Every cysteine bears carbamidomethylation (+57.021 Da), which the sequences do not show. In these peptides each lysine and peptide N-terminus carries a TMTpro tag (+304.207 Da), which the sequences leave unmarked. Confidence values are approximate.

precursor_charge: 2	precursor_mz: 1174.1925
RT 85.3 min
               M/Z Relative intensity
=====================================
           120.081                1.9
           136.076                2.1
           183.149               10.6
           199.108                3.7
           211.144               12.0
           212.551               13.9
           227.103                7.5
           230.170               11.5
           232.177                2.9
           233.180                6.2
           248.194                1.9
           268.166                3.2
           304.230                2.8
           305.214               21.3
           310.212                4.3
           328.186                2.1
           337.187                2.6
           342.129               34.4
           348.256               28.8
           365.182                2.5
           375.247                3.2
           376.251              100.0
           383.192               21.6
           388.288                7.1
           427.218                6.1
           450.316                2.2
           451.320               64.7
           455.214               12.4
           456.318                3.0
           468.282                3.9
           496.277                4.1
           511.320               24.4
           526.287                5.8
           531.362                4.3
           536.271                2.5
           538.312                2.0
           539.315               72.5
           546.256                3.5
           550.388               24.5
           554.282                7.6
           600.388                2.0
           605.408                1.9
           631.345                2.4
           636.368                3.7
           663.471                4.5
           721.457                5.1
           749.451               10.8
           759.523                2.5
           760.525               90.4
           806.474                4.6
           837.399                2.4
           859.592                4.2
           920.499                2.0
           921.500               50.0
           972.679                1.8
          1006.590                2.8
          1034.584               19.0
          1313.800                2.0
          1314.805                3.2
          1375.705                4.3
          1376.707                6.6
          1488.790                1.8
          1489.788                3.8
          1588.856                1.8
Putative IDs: {"AYPLGDIPEDLVPLVK": 0.99}
Error: +0.4 ppm; Matched intensity: 86%; Cleavages seen: 13 of 15; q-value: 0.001; Order taken from the database: P8-D10
Ions assigned: immonium Y 136.076 | internal-PL-CO 183.149 | internal-PE-CO 199.108 | internal-PL 211.144 | internal-PE 227.103 | internal-PLG 268.166 | intact tag 305.214 | internal-LVP 310.212 | internal-DLV 328.186 | internal-PED 342.129 | a1+ 348.256 | b1+ 376.251 | internal-PLGD 383.192 | y1+ 451.320 | internal-DIPE 455.214 | internal-PLGDI 496.277 | a2+ 511.320 | b2+ 539.315 | y2+ 550.388 | internal-PEDLV 554.282 | b3+ 636.368 | y3+ 663.471 | a4+ 721.457 | b4+ 749.451 | y4+ 760.525 | b5+ 806.474 | y5+ 859.592 | b6+ 921.500 | y6+ 972.679 | a7+ 1006.590 | b7+ 1034.584 | y9+ 1313.800 | b10+ 1375.705 | b10+ 13C 1376.707 | b11+ 1488.790

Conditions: The sample comes from Rattus norvegicus. Sample details: material: whole brain. The proteins had been digested by trypsin. These are HCD spectra acquired on Orbitrap Fusion.